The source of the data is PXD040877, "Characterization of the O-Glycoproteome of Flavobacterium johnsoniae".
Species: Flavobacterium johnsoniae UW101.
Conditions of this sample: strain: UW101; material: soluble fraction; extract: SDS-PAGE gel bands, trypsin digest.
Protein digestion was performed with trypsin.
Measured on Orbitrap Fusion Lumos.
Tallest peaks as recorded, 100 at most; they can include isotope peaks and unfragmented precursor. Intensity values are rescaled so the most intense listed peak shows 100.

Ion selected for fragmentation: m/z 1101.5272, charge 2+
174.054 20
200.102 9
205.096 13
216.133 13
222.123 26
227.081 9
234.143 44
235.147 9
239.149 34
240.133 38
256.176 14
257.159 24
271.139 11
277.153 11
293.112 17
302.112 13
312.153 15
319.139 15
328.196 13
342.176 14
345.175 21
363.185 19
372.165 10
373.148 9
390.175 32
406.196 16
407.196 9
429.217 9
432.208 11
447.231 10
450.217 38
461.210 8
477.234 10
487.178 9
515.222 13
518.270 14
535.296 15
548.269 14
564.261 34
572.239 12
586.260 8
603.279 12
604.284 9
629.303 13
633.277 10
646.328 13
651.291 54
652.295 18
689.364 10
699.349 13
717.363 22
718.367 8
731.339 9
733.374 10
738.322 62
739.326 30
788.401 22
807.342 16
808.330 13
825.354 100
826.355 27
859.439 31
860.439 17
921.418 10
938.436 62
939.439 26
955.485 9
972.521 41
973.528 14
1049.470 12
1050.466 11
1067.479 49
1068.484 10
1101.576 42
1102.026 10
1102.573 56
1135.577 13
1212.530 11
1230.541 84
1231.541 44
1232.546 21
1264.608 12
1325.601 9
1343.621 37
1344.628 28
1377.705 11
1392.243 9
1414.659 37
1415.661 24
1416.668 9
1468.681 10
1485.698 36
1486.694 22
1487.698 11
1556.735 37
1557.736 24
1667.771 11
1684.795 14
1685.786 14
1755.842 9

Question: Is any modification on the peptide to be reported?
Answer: Yes. Mods: oxidation to kynurenine on W3.

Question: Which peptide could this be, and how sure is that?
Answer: KQW[Trp->Kynurenin]AQAAAIYELSSSNSESK - 90%

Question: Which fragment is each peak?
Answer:
825.354: y8
1230.541: y11
738.322: y7
938.436: y9
651.291: y6
1067.479: y10
234.143: y2
1231.541: y11 M+1
972.521: b9
450.217: y4
240.133: b2-NH3
1343.621: y12
1556.735: y15
1414.659: y13
1485.698: y14
239.149: b2-H2O
564.261: y5
390.175: QW[Trp->Kynurenin]A internal
859.439: b8
739.326: y7 M+1
1344.628: y12 M+1
826.355: y8 M+1
939.439: y9 M+1
1415.661: y13 M+1
257.159: b2
1557.736: y15 M+1
788.401: b7
717.363: b6
1486.694: y14 M+1
345.175: y3-H2O
1232.546: y11 M+2
363.185: y3
652.295: y6 M+1
860.439: b8 M+1
293.112: YE internal
807.342: y8-H2O
406.196: IYE internal
319.139: QW[Trp->Kynurenin] internal
342.176: AQAA internal
518.270: b4
973.528: b9 M+1
1684.795: y16
1685.786: y16 M+1
629.303: b5-NH3
646.328: b5
808.330: y8-NH3
1135.577: b10
699.349: b6-H2O
216.133: y2-H2O
1049.470: y10-H2O
432.208: y4-H2O
277.153: IY internal
271.139: AQA internal
1212.530: y11-H2O
1667.771: y16-NH3
1377.705: b12
1487.698: y14 M+2
1050.466: y10-H2O M+1
689.364: b12++
633.277: y6-H2O
477.234: AIYE internal
921.418: y9-NH3
1068.484: y10 M+1
1468.681: y14-NH3
447.231: b3
1755.842: y17
1416.668: y13 M+2
200.102: AQ internal
955.485: b9-NH3
235.147: y2 M+1
407.196: IYE internal M+1
718.367: b6 M+1
461.210: W[Trp->Kynurenin]AQA internal

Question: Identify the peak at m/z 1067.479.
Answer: At m/z 1067.479 the ion is y10, which denotes the last 10 residues (ELSSSNSESK), charge 1+.

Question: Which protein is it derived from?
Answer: TPR repeat-containing protein (Fjoh_0488, A5FMN9), residues 397 to 416.

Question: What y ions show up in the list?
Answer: y2, y3, y4, y5, y6, y7, y8, y9, y10, y11, y12, y13, y14, y15, y16 and y17.